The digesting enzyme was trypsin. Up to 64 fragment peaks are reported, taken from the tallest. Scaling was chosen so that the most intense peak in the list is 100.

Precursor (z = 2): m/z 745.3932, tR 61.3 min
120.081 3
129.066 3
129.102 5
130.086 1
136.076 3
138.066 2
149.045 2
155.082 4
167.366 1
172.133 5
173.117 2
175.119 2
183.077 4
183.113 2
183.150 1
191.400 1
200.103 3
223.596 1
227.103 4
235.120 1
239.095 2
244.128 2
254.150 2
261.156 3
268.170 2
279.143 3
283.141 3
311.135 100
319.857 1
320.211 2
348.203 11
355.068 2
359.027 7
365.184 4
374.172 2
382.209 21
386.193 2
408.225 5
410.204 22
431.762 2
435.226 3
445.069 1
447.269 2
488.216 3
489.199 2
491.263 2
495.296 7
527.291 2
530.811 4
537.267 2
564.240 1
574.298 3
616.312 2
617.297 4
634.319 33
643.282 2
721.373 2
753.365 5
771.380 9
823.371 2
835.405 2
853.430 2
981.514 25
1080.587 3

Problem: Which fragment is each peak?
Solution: 120.081 = F immonium, 129.102 = y1-H2O, 130.086 = y1-NH3, 155.082 = a2, 183.077 = b2, 200.103 = int AQ, 227.103 = int PE, 235.120 = int HP, 244.128 = y2-NH3, 261.156 = y2, 283.141 = a3, 311.135 = b3, 348.203 = int PIH, 374.172 = int PEF, 382.209 = a4, 386.193 = y6²⁺, 408.225 = y3, 410.204 = b4, 447.269 = int VPIH, 488.216 = int PEFN, 491.263 = y8²⁺, 537.267 = y4, 574.298 = int PIHPE, 616.312 = y5-H2O, 617.297 = y5-NH3, 634.319 = y5, 721.373 = int PIHPEF, 753.365 = y6-H2O, 771.380 = y6, 981.514 = y8, 1080.587 = y9

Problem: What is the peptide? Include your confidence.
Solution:
1. (pyro)-QAQVVPIHPEFNK [99%]

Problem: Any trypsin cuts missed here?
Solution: Count: 0.

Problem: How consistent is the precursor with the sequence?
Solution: The m/z should be 745.3935 in theory, so the error is -0.4 ppm.

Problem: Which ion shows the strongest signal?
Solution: m/z 311.135 is labelled b3, which refers to the first 3 residues (QAQ), charge 1+.